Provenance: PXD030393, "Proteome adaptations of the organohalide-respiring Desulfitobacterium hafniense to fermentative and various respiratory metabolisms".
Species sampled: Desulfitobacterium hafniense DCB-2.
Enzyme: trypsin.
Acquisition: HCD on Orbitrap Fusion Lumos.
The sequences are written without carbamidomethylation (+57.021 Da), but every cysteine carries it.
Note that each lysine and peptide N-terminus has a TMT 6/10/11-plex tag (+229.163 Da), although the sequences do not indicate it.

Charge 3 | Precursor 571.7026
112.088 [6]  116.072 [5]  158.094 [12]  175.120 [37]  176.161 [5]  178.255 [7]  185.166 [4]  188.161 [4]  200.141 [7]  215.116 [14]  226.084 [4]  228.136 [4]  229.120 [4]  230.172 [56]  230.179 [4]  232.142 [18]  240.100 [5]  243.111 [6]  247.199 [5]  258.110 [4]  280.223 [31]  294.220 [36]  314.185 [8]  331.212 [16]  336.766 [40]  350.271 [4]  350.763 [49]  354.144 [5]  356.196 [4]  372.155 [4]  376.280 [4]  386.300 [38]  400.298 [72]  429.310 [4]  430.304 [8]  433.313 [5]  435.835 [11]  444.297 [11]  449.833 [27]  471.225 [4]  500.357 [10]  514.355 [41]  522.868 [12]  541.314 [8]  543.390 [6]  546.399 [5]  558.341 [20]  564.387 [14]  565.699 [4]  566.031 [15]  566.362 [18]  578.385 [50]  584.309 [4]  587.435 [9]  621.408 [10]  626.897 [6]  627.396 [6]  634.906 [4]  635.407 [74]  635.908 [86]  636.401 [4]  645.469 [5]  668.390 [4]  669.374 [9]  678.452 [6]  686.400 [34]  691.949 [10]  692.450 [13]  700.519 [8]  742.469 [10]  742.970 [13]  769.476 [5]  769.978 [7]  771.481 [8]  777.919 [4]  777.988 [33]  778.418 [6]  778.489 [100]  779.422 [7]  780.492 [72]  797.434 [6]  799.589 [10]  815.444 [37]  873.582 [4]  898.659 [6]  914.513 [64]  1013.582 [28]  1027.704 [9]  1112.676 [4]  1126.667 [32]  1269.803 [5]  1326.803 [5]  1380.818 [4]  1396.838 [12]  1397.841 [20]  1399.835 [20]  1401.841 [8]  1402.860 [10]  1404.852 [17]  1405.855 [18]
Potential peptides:
1) KLVVEQNIVGR | very high
Modified residues: only the fixed ones; Molecular formula: C71[13C]8H139N19[15N]2O20; Monoisotopic mass: 1712.0714 Da; Bonds covered: 10 of 10; Protein: D-alanine--D-alanine ligase (ddl, B8FWD5); Measured neutral mass: 1712.086 Da; Stretches of unproven order: none
What each peak is: b7++ isotope at 635.91, b7++ at 635.41, b3++ at 400.30, y8+ at 914.51, cleaved tag at 230.17, b6++ at 578.39, b2++ at 350.76, b5++ at 514.36, y7+ at 815.44, y1+ at 175.12, b1++ at 294.22, y6+ at 686.40, y10+ at 1126.67, y9+ at 1013.58, b4++ at 449.83, y5+ at 558.34, p-NH3+++ isotope at 566.36, y2+ at 232.14, y3+ at 331.21, p-NH3+++ at 566.03, y2-NH3+ at 215.12, b8++ isotope at 692.45, y1-NH3+ at 158.09, y4+ at 444.30, b3+ at 799.59, b8++ at 691.95, y6-NH3+ at 669.37, b1+ at 587.44, b5+ at 1027.70, y3-NH3+ at 314.19, y5-NH3+ at 541.31, b2+ at 700.52, int(NI-CO) at 200.14, y7-H2O+ at 797.43, b7-NH3++ isotope at 627.40, b4+ at 898.66, int(QN) at 243.11, immonium R-NH3 at 112.09, b7-NH3++ at 626.90, b7+ at 1269.80, int(EQ-H2O) at 240.10, int(EQN-H2O) at 354.14, int(EQN) at 372.16, int(VE) at 229.12, int(NI) at 228.14, int(VEQN) at 471.23, int(EQ) at 258.11, int(QNI) at 356.20, p-H2O+++ at 565.70